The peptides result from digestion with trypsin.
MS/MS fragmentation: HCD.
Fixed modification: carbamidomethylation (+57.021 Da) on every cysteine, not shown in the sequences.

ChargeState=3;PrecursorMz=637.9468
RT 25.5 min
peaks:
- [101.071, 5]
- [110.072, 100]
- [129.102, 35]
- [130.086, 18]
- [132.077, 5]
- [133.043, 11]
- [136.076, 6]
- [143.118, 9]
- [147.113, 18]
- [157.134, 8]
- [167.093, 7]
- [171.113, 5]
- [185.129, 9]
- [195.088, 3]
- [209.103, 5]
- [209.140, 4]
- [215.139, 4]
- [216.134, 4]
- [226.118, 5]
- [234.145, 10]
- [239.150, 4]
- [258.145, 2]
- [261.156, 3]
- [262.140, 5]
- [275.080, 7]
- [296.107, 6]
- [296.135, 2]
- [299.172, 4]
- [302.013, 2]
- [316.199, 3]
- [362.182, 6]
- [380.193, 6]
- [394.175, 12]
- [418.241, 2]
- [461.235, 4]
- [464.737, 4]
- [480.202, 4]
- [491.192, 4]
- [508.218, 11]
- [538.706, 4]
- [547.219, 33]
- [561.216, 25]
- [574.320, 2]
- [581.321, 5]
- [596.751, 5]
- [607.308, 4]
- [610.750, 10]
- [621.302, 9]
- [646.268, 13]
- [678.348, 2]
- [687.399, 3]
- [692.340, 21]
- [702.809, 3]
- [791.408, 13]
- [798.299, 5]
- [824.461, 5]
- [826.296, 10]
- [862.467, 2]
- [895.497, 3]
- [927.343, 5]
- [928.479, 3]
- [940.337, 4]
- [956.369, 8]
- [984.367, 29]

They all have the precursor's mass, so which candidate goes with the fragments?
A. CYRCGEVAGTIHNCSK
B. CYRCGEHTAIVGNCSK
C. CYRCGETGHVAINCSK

Which one? C, CYRCGETGHVAINCSK. For the b and y ions, the match counts are 7 for A, 7 for B and 16 for C.

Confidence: 0.99
Fragment assignments: imm. H at 110.072 | y1-H2O at 129.102 | y1-NH3 at 130.086 | a1 at 133.043 | imm. Y at 136.076 | int(VA-CO) at 143.118 | y1 at 147.113 | int(AI-CO) at 157.134 | int(GH-CO) at 167.093 | int(VA) at 171.113 | int(AI) at 185.129 | int(GH) at 195.088 | y2-H2O at 216.134 | y2 at 234.145 | int(NC) at 275.080 | a2 at 296.107 | int(TGH) at 296.135 | int(AIN) at 299.172 | y3 at 394.175 | y8^2 at 464.737 | b3 at 480.202 | y4-NH3 at 491.192 | y4 at 508.218 | b9^2 at 561.216 | b10^2 at 610.750 | y5 at 621.302 | b11^2 at 646.268 | y6 at 692.340 | b12^2 at 702.809 | y7 at 791.408 | a6 at 798.299 | b6 at 826.296 | b7 at 927.343 | a8 at 956.369 | b8 at 984.367
Looks chimeric with: ELHAHLLAQDK/2 at m/z 637.85, with y2 at 262.140 | b3 at 380.193 | y4 at 461.235 | y5 at 574.320 | y6 at 687.399 | y7 at 824.461 | y8 at 895.497